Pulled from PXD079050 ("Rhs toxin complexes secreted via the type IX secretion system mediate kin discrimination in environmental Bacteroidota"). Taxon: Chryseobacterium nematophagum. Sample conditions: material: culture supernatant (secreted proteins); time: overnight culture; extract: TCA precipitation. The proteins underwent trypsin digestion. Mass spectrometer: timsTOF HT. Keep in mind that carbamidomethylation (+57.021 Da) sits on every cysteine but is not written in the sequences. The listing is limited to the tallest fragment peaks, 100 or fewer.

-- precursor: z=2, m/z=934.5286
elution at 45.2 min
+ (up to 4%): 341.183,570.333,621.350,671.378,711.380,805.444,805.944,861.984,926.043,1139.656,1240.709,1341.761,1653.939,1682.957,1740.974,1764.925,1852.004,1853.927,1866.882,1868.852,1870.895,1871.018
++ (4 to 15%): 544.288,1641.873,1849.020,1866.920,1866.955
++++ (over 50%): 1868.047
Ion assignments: 544.288: y5+; 570.333: y11++; 671.378: y13++; 711.380: b6-H2O+; 1139.656: y11+; 1240.709: y12+; 1341.761: y13+; 1641.873: y15+; 1868.047: p+
ID: LINWTTPLSGIKPSANR - highly likely
PTMs: none | Formula: C84H138N24O24 | Theoretical neutral mass: 1867.0316 Da | Intensity explained: 67% | Backbone bonds with an ion: 5 of 16 | Residues whose order the peaks leave open: N3-W4, P7-K12, P13-R17